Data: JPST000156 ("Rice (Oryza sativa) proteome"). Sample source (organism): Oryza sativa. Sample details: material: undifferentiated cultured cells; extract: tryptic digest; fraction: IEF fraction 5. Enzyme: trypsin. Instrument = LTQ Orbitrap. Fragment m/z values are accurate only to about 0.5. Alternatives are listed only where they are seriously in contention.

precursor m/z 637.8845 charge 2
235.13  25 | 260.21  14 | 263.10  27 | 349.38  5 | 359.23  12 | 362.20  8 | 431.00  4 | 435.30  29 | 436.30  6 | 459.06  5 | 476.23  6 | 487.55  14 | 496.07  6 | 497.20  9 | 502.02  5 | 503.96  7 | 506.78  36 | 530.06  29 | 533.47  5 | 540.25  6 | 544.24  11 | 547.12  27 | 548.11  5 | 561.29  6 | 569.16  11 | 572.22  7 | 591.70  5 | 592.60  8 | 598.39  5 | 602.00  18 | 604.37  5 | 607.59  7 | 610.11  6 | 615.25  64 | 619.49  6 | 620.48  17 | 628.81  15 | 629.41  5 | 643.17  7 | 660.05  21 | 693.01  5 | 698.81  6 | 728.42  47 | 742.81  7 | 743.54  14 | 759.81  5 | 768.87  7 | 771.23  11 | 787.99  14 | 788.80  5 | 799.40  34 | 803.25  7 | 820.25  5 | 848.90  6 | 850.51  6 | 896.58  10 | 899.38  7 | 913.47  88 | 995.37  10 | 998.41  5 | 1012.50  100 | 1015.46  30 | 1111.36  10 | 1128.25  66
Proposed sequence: YVVNAIQQVLK - almost certain, 99%
Modified residues: none; Calculated monoisotopic mass: 1273.7394 Da; Precursor error: +11.8 ppm; Bond coverage: 8 of 10; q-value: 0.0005; Residues the ladder does not order: Y1-V2
Fragment assignments: 235.13 = a2, 260.21 = y2, 263.10 = b2, 359.23 = y3, 362.20 = b3, 459.06 = b4-NH3, 476.23 = b4, 506.78 = y9(2+), 530.06 = b5-NH3, 547.12 = b5, 548.11 = b5 M+1, 598.39 = y5-NH3, 615.25 = y5, 628.81 = precursor-H2O(2+), 643.17 = b6-NH3, 660.05 = b6, 728.42 = y6, 771.23 = b7-NH3, 799.40 = y7, 899.38 = b8-NH3, 913.47 = y8, 998.41 = b9-NH3, 1012.50 = y9, 1015.46 = b9, 1111.36 = y10 or b10-NH3, 1128.25 = b10